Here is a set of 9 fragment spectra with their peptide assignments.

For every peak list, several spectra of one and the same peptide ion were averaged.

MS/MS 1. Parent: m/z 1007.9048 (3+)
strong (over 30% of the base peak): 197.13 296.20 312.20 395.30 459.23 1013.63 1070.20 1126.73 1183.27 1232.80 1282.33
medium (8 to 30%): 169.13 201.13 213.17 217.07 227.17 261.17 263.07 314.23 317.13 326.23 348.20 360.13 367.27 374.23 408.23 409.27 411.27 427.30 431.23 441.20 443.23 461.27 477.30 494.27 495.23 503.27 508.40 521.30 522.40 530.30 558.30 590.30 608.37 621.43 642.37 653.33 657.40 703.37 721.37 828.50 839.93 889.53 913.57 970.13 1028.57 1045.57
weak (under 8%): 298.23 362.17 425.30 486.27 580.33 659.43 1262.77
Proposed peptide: M[Oxidation]DPVVVLLLSLFFLLFLSLWRPSSGR (confidence 99%)
Explained intensity: 53%
Labelled peaks:
y21 2+: 1232.80
y20 2+: 1183.27
y19 2+: 1126.73
y18 2+: 1070.20
y17 2+: 1013.63
y22 2+: 1282.33
b4: 459.23
y5: 503.27
a4: 431.23
b5: 558.30
b2: 263.07
y15 2+: 913.57
y9-NH3: 1028.57
b3: 360.13
y14 2+: 839.93
y16 2+: 970.13
b6: 657.40
y6-NH3: 642.37
y9: 1045.57
b4-H2O: 441.20
a5: 530.30
y11 2+: 653.33
y5-NH3: 486.27
y6: 659.43

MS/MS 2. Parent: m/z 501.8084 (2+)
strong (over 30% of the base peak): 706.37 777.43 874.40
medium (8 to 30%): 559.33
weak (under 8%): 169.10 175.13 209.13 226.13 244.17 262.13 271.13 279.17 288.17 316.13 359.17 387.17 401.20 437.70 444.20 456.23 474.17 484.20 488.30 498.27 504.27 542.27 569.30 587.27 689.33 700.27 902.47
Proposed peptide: KPAFASLLR (confidence 99%)
Explained intensity: 89%
Labelled peaks:
y8: 874.40
y7: 777.43
y6: 706.37
y5: 559.33
y4: 488.30
y8 2+: 437.70
y1: 175.13
b3-H2O: 279.17
y3: 401.20
b2: 226.13
y6-NH3: 689.33
b2-NH3: 209.13
y2: 288.17
b4: 444.20

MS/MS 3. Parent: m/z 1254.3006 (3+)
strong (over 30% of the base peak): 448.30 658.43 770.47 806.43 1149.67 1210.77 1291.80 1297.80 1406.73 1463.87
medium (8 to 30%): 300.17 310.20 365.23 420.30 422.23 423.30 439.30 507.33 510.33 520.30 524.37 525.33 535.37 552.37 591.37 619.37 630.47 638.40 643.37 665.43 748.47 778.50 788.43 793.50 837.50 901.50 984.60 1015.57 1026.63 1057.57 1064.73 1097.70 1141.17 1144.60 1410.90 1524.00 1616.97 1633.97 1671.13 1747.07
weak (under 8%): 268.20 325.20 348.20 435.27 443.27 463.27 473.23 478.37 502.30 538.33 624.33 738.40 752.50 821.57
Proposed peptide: FWTAHYPPGPVPLPGLGNLLQVDFENMPYSLYK (confidence 99%)
Explained intensity: 46%
Labelled peaks:
y6: 770.47
y11: 1406.73
b6: 806.43
b13: 1463.87
y20 2+: 1149.67
y10: 1291.80
y13: 1633.97
y8: 1015.57
y9: 1144.60
y14: 1747.07
y7: 901.50
y4: 510.33
b9: 1057.57
y2: 310.20
b20 2+: 1064.73
b5: 643.37
b6-H2O: 788.43
y3: 423.30
b3: 435.27
a4: 478.37
y6-H2O: 752.50

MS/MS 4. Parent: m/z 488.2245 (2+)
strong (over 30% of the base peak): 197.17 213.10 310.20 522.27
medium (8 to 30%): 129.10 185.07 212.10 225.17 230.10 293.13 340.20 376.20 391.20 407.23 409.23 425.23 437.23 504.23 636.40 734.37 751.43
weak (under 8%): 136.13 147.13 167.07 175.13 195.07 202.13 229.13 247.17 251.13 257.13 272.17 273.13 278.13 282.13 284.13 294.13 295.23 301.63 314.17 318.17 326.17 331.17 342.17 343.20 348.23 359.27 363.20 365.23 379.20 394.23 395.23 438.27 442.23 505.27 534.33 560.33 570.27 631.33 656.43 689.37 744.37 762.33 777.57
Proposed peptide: Q[Gln->pyro-Glu]IDNPDYK (confidence 99%)
Explained intensity: 64%
Labelled peaks:
y2: 310.20
y4: 522.27
a2: 197.17
b2: 225.17
y6 2+: 376.20
y3: 425.23
y4-H2O: 504.23
y5: 636.40
y6: 751.43
y2-NH3: 293.13
b3: 340.20
y1-H2O: 129.10
b4-NH3: 437.23
y3-H2O: 407.23
y6-NH3: 734.37
y1: 147.13
b4-NH3 isotope: 438.27
b5-NH3: 534.33
immonium Y: 136.13

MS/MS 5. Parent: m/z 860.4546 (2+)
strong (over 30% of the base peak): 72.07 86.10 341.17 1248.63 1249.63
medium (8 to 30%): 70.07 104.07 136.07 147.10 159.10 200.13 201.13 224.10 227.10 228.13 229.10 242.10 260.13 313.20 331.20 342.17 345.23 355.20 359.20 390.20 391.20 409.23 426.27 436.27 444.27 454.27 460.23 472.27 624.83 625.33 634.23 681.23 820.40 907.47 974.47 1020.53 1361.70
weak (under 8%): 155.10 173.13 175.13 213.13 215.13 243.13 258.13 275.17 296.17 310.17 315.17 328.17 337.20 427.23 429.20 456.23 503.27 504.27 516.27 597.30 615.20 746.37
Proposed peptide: GTTVLPMLSSVMLDQK (confidence 99%)
Explained intensity: 63%
Labelled peaks:
y11: 1248.63
immonium L/I: 86.10
y11 isotope: 1249.63
b4-H2O: 341.17
immonium V: 72.07
immonium P: 70.07
b4: 359.20
b3-H2O: 242.10
b5-H2O: 454.27
y11 2+: 624.83
y12: 1361.70
a5: 444.27
immonium M: 104.07
y8: 907.47
y9: 1020.53
y5: 634.23
y7: 820.40
b5: 472.27
b3: 260.13
y1: 147.10
b2: 159.10
a4: 331.20
y3: 390.20
y4: 503.27
y2-NH3: 258.13
y2: 275.17

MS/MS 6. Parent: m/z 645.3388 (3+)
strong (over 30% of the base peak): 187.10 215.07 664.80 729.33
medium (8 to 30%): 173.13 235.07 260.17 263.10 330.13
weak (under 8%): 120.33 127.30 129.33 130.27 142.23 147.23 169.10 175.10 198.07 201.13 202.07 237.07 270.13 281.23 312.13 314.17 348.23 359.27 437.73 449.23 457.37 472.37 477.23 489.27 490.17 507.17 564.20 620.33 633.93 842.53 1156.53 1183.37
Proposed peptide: DVDFEATWGAVRDIVLK (confidence 99%)
Explained intensity: 78%
Labelled peaks:
y13 2+: 729.33
y12 2+: 664.80
a2: 187.10
b2: 215.07
b3: 330.13
y2: 260.17
y1: 147.23
y4: 472.37
y3: 359.27
a4: 449.23
y7: 842.53
b4: 477.23
y11-H2O 2+: 620.33
y8 2+: 457.37
b3-H2O: 312.13

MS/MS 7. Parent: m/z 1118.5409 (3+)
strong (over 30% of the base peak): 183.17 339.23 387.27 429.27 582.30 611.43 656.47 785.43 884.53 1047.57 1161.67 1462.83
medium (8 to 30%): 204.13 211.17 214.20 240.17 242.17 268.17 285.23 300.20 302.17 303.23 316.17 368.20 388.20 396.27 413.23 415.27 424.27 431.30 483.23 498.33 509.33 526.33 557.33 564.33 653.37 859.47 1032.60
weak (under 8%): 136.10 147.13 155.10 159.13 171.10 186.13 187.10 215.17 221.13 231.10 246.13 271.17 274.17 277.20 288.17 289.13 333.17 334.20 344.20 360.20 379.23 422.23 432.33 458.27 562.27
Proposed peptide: FGPIQIWELYGSTEGNVGLMNYVGHC[Carbamidomethyl]GAVGK (confidence 90%)
Explained intensity: 47%
Labelled peaks:
y8: 785.43
y14: 1462.83
a4: 387.27
y11: 1161.67
y9: 884.53
y10: 1047.57
b6: 656.47
b5-NH3: 526.33
b3: 302.17
b4: 415.27
y5: 431.30
y2: 204.13
y3: 303.23
y5-H2O: 413.23
y3-H2O: 285.23
a3: 274.17
y5 isotope: 432.33
immonium W: 159.13
y2-H2O: 186.13
y1: 147.13
immonium Y: 136.10

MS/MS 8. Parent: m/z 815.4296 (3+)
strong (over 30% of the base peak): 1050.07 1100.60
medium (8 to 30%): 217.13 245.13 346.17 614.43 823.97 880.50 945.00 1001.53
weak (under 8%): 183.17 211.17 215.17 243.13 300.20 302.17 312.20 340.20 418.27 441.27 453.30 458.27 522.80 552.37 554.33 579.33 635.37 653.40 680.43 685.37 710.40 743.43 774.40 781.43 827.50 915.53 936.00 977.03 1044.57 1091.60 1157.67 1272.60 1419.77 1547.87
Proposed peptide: MLTPLELVQFDIETAEPVRDK (confidence 99%)
Explained intensity: 90%
Labelled peaks:
y18 2+: 1050.07
y19 2+: 1100.60
y16 2+: 945.00
y15 2+: 880.50
y17 2+: 1001.53
y14 2+: 823.97
y5: 614.43
b2: 245.13
a2: 217.13
b3: 346.17
y10: 1157.67
y8: 915.53
y9: 1044.57
y13 2+: 774.40
y6: 743.43
y12: 1419.77
y13: 1547.87
y16-H2O 2+: 936.00
y11: 1272.60
b7-NH3: 781.43
y12 2+: 710.40
y10 2+: 579.33
y19-H2O 2+: 1091.60
b6: 685.37
y3: 418.27

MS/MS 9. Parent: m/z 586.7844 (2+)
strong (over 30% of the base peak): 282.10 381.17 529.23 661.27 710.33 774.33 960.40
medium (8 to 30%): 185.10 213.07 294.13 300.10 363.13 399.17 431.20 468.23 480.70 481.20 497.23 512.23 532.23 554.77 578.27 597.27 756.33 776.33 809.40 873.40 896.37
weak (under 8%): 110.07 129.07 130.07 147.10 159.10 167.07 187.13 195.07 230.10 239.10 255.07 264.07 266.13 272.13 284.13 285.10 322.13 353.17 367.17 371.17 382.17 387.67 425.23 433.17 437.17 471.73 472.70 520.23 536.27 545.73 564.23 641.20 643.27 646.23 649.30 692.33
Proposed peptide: DPSVIETHM[Oxidation]K (confidence 99%)
Explained intensity: 64%
Labelled peaks:
y6: 774.33
y9 2+: 529.23
b3-H2O: 282.10
b4-H2O: 381.17
y5: 661.27
y8: 960.40
y4: 532.23
y7: 873.40
b3: 300.10
a2: 185.10
b2: 213.07
b4: 399.17
y2: 294.13
y3: 431.20
b5: 512.23
y8 2+: 480.70
y6-H2O: 756.33
y5-H2O: 643.27
a4: 371.17
b6: 641.20
y6 2+: 387.67
b2-H2O: 195.07
y7 2+: 437.17
y1: 147.10
y1-H2O: 129.07
a3: 272.13
immonium H: 110.07

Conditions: In terms of species, the sample is from Rattus norvegicus. How were the ions fragmented? By CID. Fragments were measured at unit resolution, so match them within 0.5 m/z.